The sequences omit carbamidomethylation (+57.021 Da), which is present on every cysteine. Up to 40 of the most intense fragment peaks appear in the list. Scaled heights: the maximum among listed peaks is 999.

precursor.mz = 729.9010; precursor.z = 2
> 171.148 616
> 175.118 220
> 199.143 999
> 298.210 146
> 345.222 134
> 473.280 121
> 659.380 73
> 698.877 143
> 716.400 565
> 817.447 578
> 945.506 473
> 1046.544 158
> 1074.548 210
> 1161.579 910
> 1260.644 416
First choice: VVVSEQTGSVQGIR
Confidence: secure
Modifications: none | Monoisotopic mass: 1457.7838 Da | Mass error: +2.5 ppm | Intensity explained: 95% | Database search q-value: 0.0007 | Observed mass: 1457.787 Da | Residues the ladder does not order: S9-V10, G12-I13
Peak identities: 199.143 b2, 1161.579 y11, 171.148 a2, 817.447 y8, 716.400 y7, 945.506 y9, 1260.644 y12, 175.118 y1, 1074.548 y10, 298.210 b3, 345.222 y3, 473.280 y4, 659.380 y6

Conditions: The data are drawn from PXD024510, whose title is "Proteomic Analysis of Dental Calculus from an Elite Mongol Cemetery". Recorded for this sample: organism: Homo sapiens; material: dental calculus (archaeological); extract: SP3 protein extraction, trypsin digest. Enzyme: trypsin. Instrument | Q Exactive.